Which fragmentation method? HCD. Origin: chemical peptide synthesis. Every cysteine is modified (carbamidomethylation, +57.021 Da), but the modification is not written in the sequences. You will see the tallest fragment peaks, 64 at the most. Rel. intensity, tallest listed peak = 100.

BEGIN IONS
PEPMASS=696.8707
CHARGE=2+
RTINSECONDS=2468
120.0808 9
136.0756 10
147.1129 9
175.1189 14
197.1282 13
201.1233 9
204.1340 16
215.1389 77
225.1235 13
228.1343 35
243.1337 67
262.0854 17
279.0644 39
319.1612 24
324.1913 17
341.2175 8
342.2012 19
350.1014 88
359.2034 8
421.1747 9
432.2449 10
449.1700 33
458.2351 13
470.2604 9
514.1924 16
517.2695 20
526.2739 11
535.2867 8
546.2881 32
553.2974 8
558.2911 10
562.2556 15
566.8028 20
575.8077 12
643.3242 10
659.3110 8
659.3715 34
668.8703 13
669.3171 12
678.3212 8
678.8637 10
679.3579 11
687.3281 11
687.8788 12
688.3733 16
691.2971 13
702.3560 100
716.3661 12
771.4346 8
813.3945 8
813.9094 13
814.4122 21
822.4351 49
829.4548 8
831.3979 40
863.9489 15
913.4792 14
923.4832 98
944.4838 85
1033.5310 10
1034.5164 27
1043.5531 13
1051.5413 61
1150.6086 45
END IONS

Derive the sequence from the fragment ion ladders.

Precursor m/z 696.8707, charge 2+, neutral mass 1391.727 Da.

y series, C-terminal residue first, counted from water plus a proton (19.018):
y1 147.1129: +128.0951 = K
y2 204.1340: +57.0211 = G
y3 319.1612: +115.0272 = D
y4 432.2449: +113.0837 = L/I
y5 546.2881: +114.0432 = N
y6 659.3715: +113.0834 = L/I
y7 822.4351: +163.0636 = Y
y8 923.4832: +101.0481 = T
y9 1051.5413: +128.0581 = Q
y10 1150.6086: +99.0673 = V
Taking the last y ion from MH+ leaves 242.13 = a mass that would fit E + L/I, or K + N

Beginning at a proton (1.007), read the b ions from the N-terminus:
b2 243.1337: +242.1264 = a mass that would fit E + L/I, or K + N
b3 342.2012: +99.0675 = V
b4 470.2604: +128.0592 = Q

Putting the steps together: {242.1264}VQTYLNLDGK. This is not a full sequence. I and L are not distinguished.

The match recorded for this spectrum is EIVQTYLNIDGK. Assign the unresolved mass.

EI accounts for the 242.1264 gap (calc. 242.127).
Whole peptide: calculated 1391.730 Da, measured 1391.727.

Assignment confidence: near certain, 99%
Annotation: 923.4832 -> y8; 215.1389 -> a2; 243.1337 -> b2; 1051.5413 -> y9; 822.4351 -> y7; 1150.6086 -> y10; 228.1343 -> VQ internal; 659.3715 -> y6; 546.2881 -> y5; 1034.5164 -> y9-NH3; 319.1612 -> y3; 566.8028 -> y10-H2O^2; 517.2695 -> y9-H2O^2; 342.2012 -> b3; 324.1913 -> b3-H2O; 204.1340 -> y2; 225.1235 -> b2-H2O; 575.8077 -> y10^2; 716.3661 -> b6-H2O; 526.2739 -> y9^2; 432.2449 -> y4; 136.0756 -> imm. Y; 1033.5310 -> y9-H2O; 147.1129 -> y1; 470.2604 -> b4; 341.2175 -> IVQ internal; 553.2974 -> b5-H2O